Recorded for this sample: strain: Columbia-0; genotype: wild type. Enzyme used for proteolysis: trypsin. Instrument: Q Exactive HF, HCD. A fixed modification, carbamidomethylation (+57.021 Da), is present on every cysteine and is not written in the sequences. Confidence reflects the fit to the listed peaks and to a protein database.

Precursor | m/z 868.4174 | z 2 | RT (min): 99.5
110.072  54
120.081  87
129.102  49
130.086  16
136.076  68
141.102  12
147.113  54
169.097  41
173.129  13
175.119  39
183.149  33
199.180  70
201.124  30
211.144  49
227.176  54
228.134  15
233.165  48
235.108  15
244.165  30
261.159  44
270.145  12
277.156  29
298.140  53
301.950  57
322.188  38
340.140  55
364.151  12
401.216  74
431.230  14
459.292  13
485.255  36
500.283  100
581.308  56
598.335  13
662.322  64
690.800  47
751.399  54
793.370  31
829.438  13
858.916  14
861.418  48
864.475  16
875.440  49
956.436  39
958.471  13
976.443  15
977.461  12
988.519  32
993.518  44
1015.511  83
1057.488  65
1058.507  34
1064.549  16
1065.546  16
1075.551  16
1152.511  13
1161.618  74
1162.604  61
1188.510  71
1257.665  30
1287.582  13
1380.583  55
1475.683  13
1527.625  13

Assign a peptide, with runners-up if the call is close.
IFSTVMTYMPQDFR, 0.99

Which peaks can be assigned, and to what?
ion	m/z
Imm-F	120.081
Imm-Y	136.076
y1	175.119
a2	233.165
b2	261.159
y2	322.188
b4-H2O	431.230
y5	662.322
y6	793.370
y7	956.436
y8	1057.488
y9	1188.510
y10	1287.582
y12	1475.683

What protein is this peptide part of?
Retinal-binding protein (TOPTELOMERE.1, F4K7W6), residues 137 to 150; it is shared, with other genes numbering 3.